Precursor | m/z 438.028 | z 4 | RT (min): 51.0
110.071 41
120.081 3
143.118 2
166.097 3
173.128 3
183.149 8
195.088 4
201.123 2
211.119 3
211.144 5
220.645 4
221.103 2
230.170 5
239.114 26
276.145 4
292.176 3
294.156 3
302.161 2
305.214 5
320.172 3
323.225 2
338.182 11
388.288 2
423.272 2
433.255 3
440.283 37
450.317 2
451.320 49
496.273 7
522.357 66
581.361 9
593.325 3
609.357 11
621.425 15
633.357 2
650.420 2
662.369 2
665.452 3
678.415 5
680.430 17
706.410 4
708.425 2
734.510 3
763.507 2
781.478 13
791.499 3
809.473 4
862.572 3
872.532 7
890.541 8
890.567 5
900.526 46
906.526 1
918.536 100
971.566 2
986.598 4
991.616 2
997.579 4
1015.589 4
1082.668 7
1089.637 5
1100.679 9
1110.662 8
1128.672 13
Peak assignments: [(451.32, "y1"), (522.36, "y2"), (621.43, "y3"), (734.51, "y4"), (918.54, "b5"), (1015.59, "b6"), (1128.67, "b7"), (900.53, "b5-H2O"), (997.58, "b6-H2O"), (1110.66, "b7-H2O"), (890.54, "a5"), (1100.68, "a7"), (173.13, "int(TV-CO)"), (183.15, "int(PL-CO)"), (201.12, "int(TV)"), (211.14, "int(PL)"), (110.07, "Imm-H"), (305.21, "tag ion")]
Matches:
1) [TMTpro]-HTVLYPLVAK[TMTpro] - 0.99
Mods: a TMTpro tag on the N-terminus and a TMTpro tag on K10
Molecular formula: C71[13C]14H139N15[15N]4O19
Calculated monoisotopic mass: 1748.0846 Da
Bonds covered: 5 of 9
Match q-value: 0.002
Precursor neutral mass: 1748.083 Da
Residues the ladder does not order: H1-Y5

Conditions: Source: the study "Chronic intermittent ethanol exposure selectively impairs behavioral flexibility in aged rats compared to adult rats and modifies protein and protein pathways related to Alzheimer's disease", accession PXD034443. The specimen is from Rattus norvegicus. Sample details: material: hippocampus; time: young adult (8 weeks old at start); tmt mix: ethanol gavage and water gavage rats; fraction: 21. Proteins were subjected to digestion with trypsin. MS/MS acquired on Q Exactive HF.